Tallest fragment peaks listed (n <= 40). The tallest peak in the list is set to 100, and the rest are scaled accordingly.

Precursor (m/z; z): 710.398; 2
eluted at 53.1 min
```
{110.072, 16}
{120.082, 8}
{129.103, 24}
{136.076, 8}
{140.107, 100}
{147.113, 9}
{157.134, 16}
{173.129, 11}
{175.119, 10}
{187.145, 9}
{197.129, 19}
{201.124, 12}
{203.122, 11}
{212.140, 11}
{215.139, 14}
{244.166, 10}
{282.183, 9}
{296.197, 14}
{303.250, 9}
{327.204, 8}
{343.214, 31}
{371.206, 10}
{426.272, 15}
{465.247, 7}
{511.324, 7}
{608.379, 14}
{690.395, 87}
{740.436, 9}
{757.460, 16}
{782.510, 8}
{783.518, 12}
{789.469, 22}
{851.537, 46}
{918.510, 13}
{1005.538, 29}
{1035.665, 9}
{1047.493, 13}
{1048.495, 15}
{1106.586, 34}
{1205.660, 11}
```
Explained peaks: 120.082 = F immonium, 175.119 = y1, 187.145 = a2, 197.129 = b2-H2O, 215.139 = b2, 296.197 = b3-H2O, 690.395 = y5, 789.469 = y6, 918.510 = y7, 1005.538 = y8, 1106.586 = y9, 1205.660 = y10
Call: ITVTSEVPFSK[Propionyl]R
Est. probability: 90%
Formula: C64H106N16O20
Theoretical neutral mass: 1418.7769 Da
Matched intensity: 37%
Bond coverage: 7 of 11
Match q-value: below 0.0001
Protein match: Large ribosomal subunit protein eL22 (RPL22, P35268)
Position in protein: 70-81
Organism: Homo sapiens
Neutral mass: 1418.781 Da
Order taken from the database: I1-T2, P8-K11

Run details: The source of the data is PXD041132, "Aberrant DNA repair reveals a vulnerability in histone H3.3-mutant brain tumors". organism=Homo sapiens. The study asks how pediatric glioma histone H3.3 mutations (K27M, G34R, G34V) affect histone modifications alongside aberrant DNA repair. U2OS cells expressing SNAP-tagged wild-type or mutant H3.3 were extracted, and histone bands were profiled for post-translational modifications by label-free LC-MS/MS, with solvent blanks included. Sample conditions: strain: U2OS; material: cells (histone gel bands from total extract). Proteins were proteolysed with trypsin. Acquisition: HCD on Q Exactive HF.